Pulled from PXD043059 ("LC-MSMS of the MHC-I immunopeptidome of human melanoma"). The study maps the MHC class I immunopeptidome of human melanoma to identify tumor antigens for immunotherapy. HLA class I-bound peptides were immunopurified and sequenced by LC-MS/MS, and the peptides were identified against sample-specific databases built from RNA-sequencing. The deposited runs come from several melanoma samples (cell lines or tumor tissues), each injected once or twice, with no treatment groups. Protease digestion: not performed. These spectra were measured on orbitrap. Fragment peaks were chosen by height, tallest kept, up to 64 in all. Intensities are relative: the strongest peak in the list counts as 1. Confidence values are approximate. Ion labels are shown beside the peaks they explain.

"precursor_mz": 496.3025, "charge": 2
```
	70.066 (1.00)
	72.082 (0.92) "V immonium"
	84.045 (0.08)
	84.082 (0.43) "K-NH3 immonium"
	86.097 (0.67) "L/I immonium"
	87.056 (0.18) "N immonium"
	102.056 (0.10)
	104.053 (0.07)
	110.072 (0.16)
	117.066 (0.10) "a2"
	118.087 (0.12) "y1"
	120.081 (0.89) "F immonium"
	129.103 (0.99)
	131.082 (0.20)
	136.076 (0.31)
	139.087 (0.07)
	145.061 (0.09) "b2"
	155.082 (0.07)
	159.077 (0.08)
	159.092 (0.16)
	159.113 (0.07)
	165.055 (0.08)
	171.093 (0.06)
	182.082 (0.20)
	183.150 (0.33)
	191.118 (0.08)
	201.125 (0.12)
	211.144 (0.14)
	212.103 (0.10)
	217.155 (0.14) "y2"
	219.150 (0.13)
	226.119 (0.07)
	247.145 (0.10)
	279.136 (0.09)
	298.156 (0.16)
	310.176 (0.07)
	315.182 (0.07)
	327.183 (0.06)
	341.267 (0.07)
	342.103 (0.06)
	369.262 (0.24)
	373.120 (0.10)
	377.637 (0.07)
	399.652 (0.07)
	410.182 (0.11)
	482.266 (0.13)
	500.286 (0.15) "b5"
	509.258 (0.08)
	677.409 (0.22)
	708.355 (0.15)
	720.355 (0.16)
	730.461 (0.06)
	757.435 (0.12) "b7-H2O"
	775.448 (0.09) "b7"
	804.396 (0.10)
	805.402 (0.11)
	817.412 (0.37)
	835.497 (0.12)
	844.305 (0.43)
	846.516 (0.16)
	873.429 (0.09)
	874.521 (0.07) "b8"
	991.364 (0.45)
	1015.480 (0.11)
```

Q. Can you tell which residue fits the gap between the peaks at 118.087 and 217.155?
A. Here the gap is 99.068, a match for valine (V) with its residue mass of 99.068.

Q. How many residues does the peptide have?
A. The peptide is 9 residues long.

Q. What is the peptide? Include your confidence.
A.
- GSNKIKFVV: 98%

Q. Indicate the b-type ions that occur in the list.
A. b2, b5, b7 and b8.

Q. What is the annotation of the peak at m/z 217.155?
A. For m/z 217.155, the assignment is y2: the last 2 residues (VV), charge 1+.